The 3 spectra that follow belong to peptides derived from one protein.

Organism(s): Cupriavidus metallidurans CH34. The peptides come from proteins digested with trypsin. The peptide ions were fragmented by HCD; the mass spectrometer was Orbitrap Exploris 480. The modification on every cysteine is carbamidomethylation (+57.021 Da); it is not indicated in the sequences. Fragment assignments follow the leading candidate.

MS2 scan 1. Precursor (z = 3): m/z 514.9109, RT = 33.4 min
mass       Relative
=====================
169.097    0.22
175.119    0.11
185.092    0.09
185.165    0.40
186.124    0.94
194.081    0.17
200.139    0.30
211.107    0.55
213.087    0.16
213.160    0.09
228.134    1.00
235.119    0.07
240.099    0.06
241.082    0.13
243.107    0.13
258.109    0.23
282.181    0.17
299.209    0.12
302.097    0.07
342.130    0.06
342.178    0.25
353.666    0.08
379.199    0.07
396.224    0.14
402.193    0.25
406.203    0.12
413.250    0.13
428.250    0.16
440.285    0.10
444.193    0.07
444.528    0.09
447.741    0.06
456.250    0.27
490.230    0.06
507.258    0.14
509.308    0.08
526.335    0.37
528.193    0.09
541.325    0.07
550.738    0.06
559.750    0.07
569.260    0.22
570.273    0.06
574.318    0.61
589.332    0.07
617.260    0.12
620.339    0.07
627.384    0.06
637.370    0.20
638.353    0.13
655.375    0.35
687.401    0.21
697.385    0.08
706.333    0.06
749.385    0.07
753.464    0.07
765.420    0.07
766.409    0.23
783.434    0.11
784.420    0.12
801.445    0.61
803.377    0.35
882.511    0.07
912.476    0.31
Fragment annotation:
175.12: y1 +R
406.20: y4 +GSS
569.26: y5 +Y
706.33: y6 +H
353.67: y6++
803.38: y7 +P
402.19: y7++
559.75: y10++ +EGE
617.26: y11++ +D
444.19: y12+++ +P
213.16: b2 +LV
550.74: y10-H2O++
185.17: a2
444.53: y12+++ M+1
Possible identities: {"LVPDEGEPHYGSSR": 0.99}

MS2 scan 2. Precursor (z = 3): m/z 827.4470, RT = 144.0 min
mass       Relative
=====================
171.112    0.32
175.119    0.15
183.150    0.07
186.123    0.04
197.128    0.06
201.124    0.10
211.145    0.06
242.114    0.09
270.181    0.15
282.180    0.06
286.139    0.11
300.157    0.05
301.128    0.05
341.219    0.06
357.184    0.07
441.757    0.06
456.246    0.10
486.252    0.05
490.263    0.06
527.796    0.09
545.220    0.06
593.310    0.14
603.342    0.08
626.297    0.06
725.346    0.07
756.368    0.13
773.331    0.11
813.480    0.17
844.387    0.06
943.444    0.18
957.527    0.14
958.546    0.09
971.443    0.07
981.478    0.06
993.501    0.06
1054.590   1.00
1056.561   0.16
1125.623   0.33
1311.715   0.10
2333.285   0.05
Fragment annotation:
175.12: y1 +R
490.26: y4 +SVE
603.34: y5 +L
813.48: y7 +PL
957.53: y9 +GS
1054.59: y10 +P
527.80: y10++
1125.62: y11 +A
1311.72: y13 +SV
171.11: b2 +AV
270.18: b3 +V
341.22: b4 +A
456.25: b5 +D
943.44: b10
441.76: y8-H2O++
725.35: b8-H2O
183.15: internal PL-CO
201.12: internal LS
211.15: internal PL
242.11: internal PGS
286.14: internal VAD
Possible identities: {"AVVADDTAAELLSVAPGSPLLSVER": 0.99}

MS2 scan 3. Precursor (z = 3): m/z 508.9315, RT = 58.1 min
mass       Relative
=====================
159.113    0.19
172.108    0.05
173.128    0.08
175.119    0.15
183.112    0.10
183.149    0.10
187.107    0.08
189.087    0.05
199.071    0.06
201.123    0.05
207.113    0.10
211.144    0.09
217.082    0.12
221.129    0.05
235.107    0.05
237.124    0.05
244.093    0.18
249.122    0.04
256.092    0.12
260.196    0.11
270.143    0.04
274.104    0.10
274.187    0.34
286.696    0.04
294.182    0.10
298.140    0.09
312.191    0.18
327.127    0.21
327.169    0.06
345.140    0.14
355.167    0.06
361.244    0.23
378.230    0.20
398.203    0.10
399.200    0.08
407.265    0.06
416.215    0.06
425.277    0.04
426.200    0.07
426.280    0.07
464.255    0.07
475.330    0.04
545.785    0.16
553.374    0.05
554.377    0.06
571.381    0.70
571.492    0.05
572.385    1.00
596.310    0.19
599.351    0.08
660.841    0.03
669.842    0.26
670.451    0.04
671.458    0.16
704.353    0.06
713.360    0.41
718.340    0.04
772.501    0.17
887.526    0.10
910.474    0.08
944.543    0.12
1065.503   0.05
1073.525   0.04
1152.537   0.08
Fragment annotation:
175.12: y1 +R
274.19: y2 +V
599.35: y5 +PVE
378.23: y6++ +R
464.26: y8++ +GD
545.79: y9++ +Y
596.31: y10++ +T
669.84: y11++ +F
713.36: y12++ +S
187.11: b2 +VS
910.47: y8-NH3
660.84: y11-H2O++
704.35: y12-H2O++
159.11: a2
Possible identities: {"VSFTYGDRPVEVR": 0.99}
Looks chimeric with: AGDTVPITLK (2+), giving b3 244.09, y2 260.20, b4 345.14, y3 361.24, y5 571.38, y6 670.45

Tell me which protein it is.
Transcriptional regulator, GntR-family (Rmet_2488, Q1LKG1).

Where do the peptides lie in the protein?
LVPDEGEPHYGSSR (131-144), AVVADDTAAELLSVAPGSPLLSVER (231-255), VSFTYGDRPVEVR (256-268).

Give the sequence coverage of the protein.
Coverage: 52 of 284 residues, 18%.